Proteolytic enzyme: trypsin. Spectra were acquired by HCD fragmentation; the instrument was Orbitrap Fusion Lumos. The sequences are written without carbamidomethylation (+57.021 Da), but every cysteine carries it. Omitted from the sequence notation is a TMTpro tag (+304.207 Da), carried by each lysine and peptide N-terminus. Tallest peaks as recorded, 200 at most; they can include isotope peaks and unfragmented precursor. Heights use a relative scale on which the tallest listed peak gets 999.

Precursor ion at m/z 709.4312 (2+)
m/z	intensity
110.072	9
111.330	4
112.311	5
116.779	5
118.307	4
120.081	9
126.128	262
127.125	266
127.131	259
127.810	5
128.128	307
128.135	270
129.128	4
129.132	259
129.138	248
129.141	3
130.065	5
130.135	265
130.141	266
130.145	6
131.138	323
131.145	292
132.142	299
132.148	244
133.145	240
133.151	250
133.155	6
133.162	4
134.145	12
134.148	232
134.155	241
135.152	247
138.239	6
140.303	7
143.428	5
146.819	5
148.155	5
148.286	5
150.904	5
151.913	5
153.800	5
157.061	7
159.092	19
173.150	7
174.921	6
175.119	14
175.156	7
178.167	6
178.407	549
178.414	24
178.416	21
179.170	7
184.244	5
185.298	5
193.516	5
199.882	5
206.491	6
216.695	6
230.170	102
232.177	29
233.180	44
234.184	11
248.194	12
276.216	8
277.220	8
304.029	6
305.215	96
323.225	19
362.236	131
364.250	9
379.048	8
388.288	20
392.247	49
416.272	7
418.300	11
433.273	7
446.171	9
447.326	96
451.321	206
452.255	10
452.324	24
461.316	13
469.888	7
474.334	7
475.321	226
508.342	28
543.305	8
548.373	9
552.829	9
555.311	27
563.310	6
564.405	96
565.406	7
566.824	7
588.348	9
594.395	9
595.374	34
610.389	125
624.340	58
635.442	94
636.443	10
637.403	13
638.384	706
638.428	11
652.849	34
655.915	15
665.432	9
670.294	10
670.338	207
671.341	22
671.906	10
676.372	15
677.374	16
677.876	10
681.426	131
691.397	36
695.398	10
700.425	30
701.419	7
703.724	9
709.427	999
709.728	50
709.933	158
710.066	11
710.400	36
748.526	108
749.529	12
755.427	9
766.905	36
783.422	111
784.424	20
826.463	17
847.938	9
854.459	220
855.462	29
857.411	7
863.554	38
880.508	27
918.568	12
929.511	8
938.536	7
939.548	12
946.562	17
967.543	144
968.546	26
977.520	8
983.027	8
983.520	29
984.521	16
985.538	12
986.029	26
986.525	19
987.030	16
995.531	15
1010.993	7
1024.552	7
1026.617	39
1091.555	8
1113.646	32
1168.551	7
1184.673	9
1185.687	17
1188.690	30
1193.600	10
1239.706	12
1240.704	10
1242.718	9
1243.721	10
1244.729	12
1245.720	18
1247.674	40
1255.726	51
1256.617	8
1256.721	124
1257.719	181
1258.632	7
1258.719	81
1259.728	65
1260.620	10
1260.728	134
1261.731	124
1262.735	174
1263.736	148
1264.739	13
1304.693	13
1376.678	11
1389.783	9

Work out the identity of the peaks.
451.321: y1 +K; 564.405: y2 +I; 635.442: y3 +A; 748.526: y4 +L; 863.554: y5 +D; 1026.617: y6 +Y; 392.247: b1 +S; 555.311: b2 +Y; 670.338: b3 +D; 783.422: b4 +L; 854.459: b5 +A; 967.543: b6 +I; 364.250: a1; 755.427: a4; 826.463: a5; 939.548: a6; 700.425: p-H2O++; 709.427: p++; 305.215: cleaved tag; 126.128: reporter ion; 127.125: reporter ion; 127.131: reporter ion; 128.128: reporter ion; 128.135: reporter ion; 129.128: reporter ion; 129.132: reporter ion; 129.138: reporter ion; 129.141: reporter ion; 130.135: reporter ion; 130.141: reporter ion; 130.145: reporter ion; 131.138: reporter ion; 131.145: reporter ion; 132.142: reporter ion; 132.148: reporter ion; 133.145: reporter ion; 133.151: reporter ion; 133.155: reporter ion; 134.145: reporter ion; 134.148: reporter ion; 134.155: reporter ion; 135.152: reporter ion; 452.324: y1 M+1; 565.406: y2 M+1; 636.443: y3 M+1; 671.341: b3 M+1; 709.933: p++ M+1; 749.529: y4 M+1; 784.424: b4 M+1; 855.462: b5 M+1; 968.546: b6 M+1

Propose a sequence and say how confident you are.
SYDLAIK, probability 99%

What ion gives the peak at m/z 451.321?
The ion at m/z 451.321 is y1, corresponding to the last residue (K), charge 1+.

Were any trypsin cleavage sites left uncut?
None were missed.

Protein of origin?
Peptidyl-prolyl cis-trans isomerase FKBP8 (FKBP8, Q14318), residues 243 to 249.

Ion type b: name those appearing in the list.
b1, b2, b3, b4, b5 and b6.